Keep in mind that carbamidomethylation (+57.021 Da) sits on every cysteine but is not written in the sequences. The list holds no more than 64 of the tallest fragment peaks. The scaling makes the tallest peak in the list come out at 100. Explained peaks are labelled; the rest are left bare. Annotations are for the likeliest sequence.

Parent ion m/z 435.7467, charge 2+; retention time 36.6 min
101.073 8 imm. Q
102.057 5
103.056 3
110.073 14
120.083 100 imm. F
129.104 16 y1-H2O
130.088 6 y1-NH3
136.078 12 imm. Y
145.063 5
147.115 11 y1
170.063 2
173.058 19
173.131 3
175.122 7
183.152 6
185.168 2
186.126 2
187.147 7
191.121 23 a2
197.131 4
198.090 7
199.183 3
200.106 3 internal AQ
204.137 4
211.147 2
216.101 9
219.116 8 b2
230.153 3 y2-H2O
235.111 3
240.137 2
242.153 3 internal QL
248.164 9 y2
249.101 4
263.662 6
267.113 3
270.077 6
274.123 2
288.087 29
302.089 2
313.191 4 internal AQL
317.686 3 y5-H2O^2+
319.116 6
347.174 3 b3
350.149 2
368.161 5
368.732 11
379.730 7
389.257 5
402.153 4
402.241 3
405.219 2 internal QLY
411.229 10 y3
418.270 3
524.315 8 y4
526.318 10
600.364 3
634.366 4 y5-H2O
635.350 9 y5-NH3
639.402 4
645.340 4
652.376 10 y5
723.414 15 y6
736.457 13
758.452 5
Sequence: FAQLYTK - almost certain
Modified residues: none
Formula: C42H63N9O11
Monoisotopic mass: 869.4647 Da
Intensity explained: 52%
Bonds covered: 6 of 6
Observed mass: 869.479 Da
Residues the ladder does not order: none
Probable co-eluting peptide: TEHYSEGTVPLHTLR (4+), giving 175.122 (y1), 368.161 (b3), 389.257 (y3), 526.318 (y4), 639.402 (y5), 736.457 (y6)

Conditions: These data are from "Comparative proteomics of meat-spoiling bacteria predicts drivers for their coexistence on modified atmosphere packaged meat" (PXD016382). Protease for the digest: trypsin. Data were collected with HCD fragmentation on Q Exactive HF-X.